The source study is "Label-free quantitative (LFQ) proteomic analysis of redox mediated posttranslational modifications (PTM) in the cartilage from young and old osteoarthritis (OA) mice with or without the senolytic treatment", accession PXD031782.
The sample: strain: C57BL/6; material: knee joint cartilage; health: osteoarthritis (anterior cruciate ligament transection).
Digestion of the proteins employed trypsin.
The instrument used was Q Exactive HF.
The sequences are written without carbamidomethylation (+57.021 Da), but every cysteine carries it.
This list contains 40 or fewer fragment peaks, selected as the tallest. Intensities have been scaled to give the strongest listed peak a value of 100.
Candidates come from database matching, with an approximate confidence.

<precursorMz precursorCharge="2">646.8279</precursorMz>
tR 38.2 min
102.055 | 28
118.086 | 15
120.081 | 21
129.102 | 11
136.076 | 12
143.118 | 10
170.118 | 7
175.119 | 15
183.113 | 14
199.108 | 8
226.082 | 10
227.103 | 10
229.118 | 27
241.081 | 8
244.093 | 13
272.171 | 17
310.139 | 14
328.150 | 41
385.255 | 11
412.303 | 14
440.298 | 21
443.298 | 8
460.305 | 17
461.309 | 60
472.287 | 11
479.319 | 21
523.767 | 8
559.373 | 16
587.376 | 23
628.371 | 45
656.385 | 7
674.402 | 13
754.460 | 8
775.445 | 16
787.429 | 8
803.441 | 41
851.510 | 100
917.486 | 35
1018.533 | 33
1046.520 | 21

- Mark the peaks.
  y1 (118.09), b4 (440.30), b6 (674.40), b7 (803.44), b8 (917.49), b9 (1046.52), b9++ (523.77), y2-H2O (229.12), b6-H2O (656.39), a4 (412.30), a7 (775.45), a9 (1018.53), imm(E) (102.06), imm(F) (120.08)

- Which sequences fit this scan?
  RIGIFSENEEV
Probability correct: 99%
Next best: none close

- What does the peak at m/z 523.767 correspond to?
  The signal at m/z 523.767 corresponds to b9++, namely the first 9 residues (RIGIFSENE), charge 2+.

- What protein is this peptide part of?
  Sarcoplasmic/endoplasmic reticulum calcium ATPase 1 (Atp2a1, Q8R429), residues 638 to 648.